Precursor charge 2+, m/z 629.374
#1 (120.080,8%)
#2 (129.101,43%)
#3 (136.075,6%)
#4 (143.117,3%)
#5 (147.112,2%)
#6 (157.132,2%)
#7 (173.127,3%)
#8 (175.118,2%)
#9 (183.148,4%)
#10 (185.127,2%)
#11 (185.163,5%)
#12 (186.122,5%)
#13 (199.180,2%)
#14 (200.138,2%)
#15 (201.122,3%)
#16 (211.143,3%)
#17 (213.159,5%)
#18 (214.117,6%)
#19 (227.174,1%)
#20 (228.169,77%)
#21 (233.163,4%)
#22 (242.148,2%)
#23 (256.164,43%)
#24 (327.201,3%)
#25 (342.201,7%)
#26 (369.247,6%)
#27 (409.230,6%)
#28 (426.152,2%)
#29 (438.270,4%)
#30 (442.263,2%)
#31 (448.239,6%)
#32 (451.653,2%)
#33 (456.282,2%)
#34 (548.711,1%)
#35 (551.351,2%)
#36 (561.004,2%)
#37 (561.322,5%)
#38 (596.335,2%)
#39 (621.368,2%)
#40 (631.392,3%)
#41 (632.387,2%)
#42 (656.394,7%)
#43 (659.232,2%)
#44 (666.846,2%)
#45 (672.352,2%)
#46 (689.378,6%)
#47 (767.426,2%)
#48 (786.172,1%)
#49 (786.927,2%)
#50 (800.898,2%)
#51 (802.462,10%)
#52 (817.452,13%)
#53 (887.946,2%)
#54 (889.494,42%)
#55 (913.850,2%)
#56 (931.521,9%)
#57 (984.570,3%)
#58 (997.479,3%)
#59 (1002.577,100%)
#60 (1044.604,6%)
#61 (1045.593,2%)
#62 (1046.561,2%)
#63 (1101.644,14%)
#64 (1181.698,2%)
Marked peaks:
* 147.11 = y1+ +K
* 448.24 = y4+ +TAE
* 561.32 = y5+ +L
* 689.38 = y6+ +Q
* 802.46 = y7+ +L
* 889.49 = y8+ +S
* 1002.58 = y9+ +I
* 1101.64 = y10+ +V
* 256.16 = b2+ +[Carbamidomethyl]-VV
* 369.25 = b3+ +I
* 456.28 = b4+ +S
* 672.35 = y6-NH3+
* 984.57 = y9-H2O+
* 438.27 = b4-H2O+
* 551.35 = b5-H2O+
* 129.10 = a1+
* 228.17 = a2+
* 173.13 = internal IS-CO
* 185.16 = internal VI-CO
* 201.12 = internal IS
* 213.16 = internal VI
* 242.15 = internal LQ
* 442.26 = internal ISLQ
Candidates: {"[Carbamidomethyl]-VVISLQLTAEK": 0.80}
Observed mass: 1256.733 Da

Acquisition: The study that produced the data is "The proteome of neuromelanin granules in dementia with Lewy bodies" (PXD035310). Organism: Homo sapiens. Proteins were cut into peptides with trypsin. Fragmentation by HCD; spectra measured on Orbitrap Fusion Lumos.